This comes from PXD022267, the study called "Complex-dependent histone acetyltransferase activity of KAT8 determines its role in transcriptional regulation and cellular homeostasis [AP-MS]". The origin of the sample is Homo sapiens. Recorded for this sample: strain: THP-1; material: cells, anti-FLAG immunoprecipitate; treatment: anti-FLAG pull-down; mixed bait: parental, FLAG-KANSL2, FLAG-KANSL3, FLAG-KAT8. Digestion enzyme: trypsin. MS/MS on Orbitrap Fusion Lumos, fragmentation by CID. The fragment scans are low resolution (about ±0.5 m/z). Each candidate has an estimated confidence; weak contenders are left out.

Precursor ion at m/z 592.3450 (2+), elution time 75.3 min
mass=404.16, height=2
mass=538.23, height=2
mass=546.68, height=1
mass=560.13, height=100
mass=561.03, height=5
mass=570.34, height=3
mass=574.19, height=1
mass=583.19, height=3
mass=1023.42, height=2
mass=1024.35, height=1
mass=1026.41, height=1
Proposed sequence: [TMTpro]-M[Oxidation]LFVTPR (prob. 0.60) / none of these (prob. 0.40)
Precursor neutral mass: 1182.675 Da
Explained peaks: precursor-H2O 2+ 583.19